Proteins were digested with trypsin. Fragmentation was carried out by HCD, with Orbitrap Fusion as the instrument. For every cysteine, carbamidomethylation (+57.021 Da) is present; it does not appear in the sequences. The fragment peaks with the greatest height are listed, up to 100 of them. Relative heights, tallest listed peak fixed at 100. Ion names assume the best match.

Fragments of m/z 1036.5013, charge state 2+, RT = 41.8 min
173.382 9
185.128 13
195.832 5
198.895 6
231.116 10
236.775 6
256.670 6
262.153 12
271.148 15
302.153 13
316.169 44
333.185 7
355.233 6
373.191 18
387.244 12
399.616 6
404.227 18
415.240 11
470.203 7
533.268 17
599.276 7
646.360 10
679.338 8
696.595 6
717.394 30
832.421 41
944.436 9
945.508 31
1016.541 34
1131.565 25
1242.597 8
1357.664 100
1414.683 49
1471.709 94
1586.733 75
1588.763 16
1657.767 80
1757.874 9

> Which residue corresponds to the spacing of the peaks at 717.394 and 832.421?
Taking the difference yields 115.027, in agreement with aspartate (D), residue mass 115.027.

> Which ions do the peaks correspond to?
b2+ (185.128); int(MV) (231.116); y2+ (262.153); int(AMV) (302.153); b3+ (316.169); y3+ (333.185); int(AMVA) (373.191); a4+ (387.244); y4+ (404.227); b4+ (415.240); y5+ (533.268); y6+ (646.360); y13++ (679.338); y7+ (717.394); y8+ (832.421); y19++ (944.436); y9+ (945.508); y10+ (1016.541); y11+ (1131.565); y12-H2O+ (1242.597); y13+ (1357.664); y14+ (1414.683); y15+ (1471.709); y16+ (1586.733); y17+ (1657.767)

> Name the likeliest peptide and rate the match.
  IAMVADGGPEDAIDALEAASR, very high

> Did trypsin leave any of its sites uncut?
Missed sites: 0.